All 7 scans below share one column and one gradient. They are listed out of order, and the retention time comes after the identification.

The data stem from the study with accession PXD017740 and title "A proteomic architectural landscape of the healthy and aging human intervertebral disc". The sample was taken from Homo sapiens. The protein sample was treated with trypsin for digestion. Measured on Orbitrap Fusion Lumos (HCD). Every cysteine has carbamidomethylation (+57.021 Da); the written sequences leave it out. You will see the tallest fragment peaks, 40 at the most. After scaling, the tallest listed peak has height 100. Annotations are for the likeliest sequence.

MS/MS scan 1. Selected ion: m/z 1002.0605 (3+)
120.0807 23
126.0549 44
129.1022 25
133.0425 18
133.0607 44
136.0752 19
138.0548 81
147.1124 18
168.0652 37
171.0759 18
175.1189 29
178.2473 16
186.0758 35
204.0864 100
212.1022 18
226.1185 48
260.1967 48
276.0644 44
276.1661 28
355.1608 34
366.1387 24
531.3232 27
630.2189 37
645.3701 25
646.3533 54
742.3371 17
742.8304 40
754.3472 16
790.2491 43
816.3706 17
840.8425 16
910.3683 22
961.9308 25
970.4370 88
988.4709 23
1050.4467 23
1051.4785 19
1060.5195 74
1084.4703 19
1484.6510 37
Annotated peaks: y16 2+ 970.4370, y5 646.3533, int PQ 226.1185, y2 260.1967, b2 276.0644, b6 790.2491, y12 2+ 742.8304, y12 1484.6510, b5 630.2189, int PQE 355.1608, y4 531.3232, y1-H2O 129.1022, y16-NH3 2+ 961.9308, immonium F 120.0807, y17 2+ 1050.4467, y22 3+ 910.3683, y8 1084.4703, immonium Y 136.0752, y1 147.1124, int PN 212.1022, immonium C(cam) 133.0425, y13 2+ 816.3706
Assignment: DCPQECDCPPNFPTAMYCDN(deam)RN(deam)LK
Match probability: 0.98
Recorded at 96.2 min

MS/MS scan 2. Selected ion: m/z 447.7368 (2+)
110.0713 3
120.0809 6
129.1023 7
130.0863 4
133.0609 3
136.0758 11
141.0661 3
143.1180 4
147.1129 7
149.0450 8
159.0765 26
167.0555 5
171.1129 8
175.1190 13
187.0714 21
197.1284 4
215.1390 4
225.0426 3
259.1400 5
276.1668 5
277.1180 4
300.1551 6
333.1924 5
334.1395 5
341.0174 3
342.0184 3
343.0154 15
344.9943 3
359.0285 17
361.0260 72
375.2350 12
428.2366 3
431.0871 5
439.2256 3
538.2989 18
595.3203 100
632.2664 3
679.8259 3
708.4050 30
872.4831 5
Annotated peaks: y5 595.3203, y6 708.4050, a2 159.0765, b2 187.0714, y4 538.2989, y1 175.1190, y3 375.2350, immonium Y 136.0758, int LG 171.1129, b3 300.1551, y2-NH3 259.1400, y2 276.1668, int LG-CO 143.1180, p-NH3 2+ 439.2256
Assignment: DALGYVTR
Match probability: 0.99
Recorded at 46.8 min

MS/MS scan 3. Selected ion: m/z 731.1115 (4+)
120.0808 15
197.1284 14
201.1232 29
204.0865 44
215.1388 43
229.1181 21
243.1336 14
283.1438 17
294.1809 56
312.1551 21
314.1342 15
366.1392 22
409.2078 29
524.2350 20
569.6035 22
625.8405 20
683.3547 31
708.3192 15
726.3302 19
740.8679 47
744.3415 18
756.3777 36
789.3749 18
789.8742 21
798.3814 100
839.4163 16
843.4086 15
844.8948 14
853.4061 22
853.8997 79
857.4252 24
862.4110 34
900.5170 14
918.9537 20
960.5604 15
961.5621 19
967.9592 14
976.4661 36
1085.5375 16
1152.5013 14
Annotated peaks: y13 2+ 798.3814, y14-NH3 2+ 853.8997, y2 294.1809, y12 2+ 740.8679, a2 215.1388, y16 2+ 976.4661, y14 2+ 862.4110, y11 2+ 683.3547, int IS 201.1232, y3 409.2078, b8 857.4252, y14-H2O 2+ 853.4061, int LD 229.1181, y13-NH3 2+ 789.8742, b3-H2O 312.1551, y15 2+ 918.9537, y10 2+ 625.8405, y4 524.2350, b7-H2O 726.3302, y13-H2O 2+ 789.3749, b7 744.3415, b10 1085.5375, b8-H2O 839.4163, int PDT 314.1342, immonium F 120.0808, y16-NH3 2+ 967.9592, b2 243.1336
Assignment: EISPDTTLLDLQN(deam)N(deam)DISELRKDDFK
Match probability: 0.98
Recorded at 119.7 min

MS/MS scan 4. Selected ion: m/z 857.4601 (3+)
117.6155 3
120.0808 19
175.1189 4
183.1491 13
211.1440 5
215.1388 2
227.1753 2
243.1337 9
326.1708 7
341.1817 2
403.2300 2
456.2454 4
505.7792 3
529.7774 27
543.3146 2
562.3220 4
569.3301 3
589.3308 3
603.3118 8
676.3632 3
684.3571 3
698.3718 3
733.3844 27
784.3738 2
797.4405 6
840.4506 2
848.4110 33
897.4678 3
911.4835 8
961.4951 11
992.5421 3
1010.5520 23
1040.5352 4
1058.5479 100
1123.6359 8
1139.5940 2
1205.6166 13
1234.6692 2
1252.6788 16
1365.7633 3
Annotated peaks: y10 1058.5479, y8 848.4110, y10 2+ 529.7774, y7 733.3844, b11 1010.5520, immonium F 120.0808, b13 1252.6788, y11 1205.6166, int PI-CO 183.1491, y9 961.4951, int LE 243.1337, b12 1123.6359, b10 911.4835, y11 2+ 603.3118, int PIN(deam) 326.1708, b8 797.4405, int PI 211.1440, y1 175.1189, y10-H2O 1040.5352, b14 1365.7633, b7 698.3718, b11-H2O 992.5421, y5 589.3308, y6 676.3632, b6 569.3301, int LE-CO 215.1388, b13-H2O 1234.6692, b2 227.1753, y3 403.2300
Assignment: LLGVGEEVGGVLELFPIN(deam)GSSVVER
Match probability: 0.99
Recorded at 152.9 min

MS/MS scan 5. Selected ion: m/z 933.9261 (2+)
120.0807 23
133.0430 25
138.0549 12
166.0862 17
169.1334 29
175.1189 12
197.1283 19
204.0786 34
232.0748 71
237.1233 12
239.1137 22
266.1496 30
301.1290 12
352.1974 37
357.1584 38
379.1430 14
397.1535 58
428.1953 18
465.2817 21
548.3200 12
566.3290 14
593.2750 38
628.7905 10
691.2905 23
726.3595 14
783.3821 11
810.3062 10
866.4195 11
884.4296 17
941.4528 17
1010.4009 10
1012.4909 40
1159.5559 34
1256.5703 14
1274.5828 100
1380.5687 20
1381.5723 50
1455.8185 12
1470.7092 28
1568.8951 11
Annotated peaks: b12 1274.5828, int CA 232.0748, y3 397.1535, b10 1012.4909, y5 593.2750, int PVC 357.1584, b3 352.1974, b11 1159.5559, int CA-CO 204.0786, int PV-CO 169.1334, b14 1470.7092, immonium C(cam) 133.0430, immonium F 120.0807, b2 239.1137, b4 465.2817, int PV 197.1283, int PVCA 428.1953, b9 941.4528, y1 166.0862, b8 884.4296, b5 566.3290, b12-H2O 1256.5703, b6 726.3595, y3-H2O 379.1430, b5-H2O 548.3200, y2 237.1233, b8-H2O 866.4195, b7 783.3821, b12-H2O 2+ 628.7905
Assignment: THLLTCGTGAFDPVCAF
Match probability: 0.99
Recorded at 123.1 min

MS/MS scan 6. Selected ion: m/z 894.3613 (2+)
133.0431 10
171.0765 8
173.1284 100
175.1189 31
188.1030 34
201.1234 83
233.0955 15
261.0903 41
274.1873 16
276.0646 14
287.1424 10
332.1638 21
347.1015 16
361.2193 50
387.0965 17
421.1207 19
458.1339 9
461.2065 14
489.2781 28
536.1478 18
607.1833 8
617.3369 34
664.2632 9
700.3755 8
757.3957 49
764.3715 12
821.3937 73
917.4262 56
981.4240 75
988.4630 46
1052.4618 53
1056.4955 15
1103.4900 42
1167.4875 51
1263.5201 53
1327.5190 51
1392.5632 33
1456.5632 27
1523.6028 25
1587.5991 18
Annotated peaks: a2 173.1284, b2 201.1234, y8 981.4240, y7 821.3937, y8-CH4SO 917.4262, y9 1052.4618, y11-CH4SO 1263.5201, y10 1167.4875, y11 1327.5190, y3 361.2193, y7-CH4SO 757.3957, y9-CH4SO 988.4630, y10-CH4SO 1103.4900, int ME 261.0903, y5 617.3369, y12-CH4SO 1392.5632, y1 175.1189, y4 489.2781, y12 1456.5632, y13-CH4SO 1523.6028, b3 332.1638, int MEC 421.1207, int MECD 536.1478, y13 1587.5991, int CDA 347.1015, y2 274.1873, int ME-CO 233.0955, b4 461.2065, int CD 276.0646, y6 764.3715, immonium C(cam) 133.0431, y11 2+ 664.2632, y6-CH4SO 700.3755
Assignment: TVMECDACGM(ox)QQSVR
Match probability: 0.99
Recorded at 24.5 min

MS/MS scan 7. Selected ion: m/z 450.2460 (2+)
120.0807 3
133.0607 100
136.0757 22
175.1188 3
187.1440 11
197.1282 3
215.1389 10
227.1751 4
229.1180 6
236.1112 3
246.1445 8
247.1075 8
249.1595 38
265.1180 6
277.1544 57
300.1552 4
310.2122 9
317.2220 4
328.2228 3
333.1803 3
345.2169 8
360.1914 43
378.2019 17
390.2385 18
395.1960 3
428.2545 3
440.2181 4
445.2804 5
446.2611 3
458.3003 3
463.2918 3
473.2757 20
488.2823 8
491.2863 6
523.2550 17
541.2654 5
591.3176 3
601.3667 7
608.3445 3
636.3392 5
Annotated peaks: y1 133.0607, b2 277.1544, int LYT-H2O 360.1914, a2 249.1595, immonium Y 136.0757, b3 390.2385, int LYT 378.2019, int TL-CO 187.1440, int TL 215.1389, y2 246.1445, int YT-H2O 247.1075, int LYTL 491.2863, int YT 265.1180, y2-NH3 229.1180, b5-H2O 636.3392, int YLYT 541.2654, int YLY 440.2181, int TL-H2O 197.1282
Assignment: IYLYTLN
Match probability: 0.90
Recorded at 109.8 min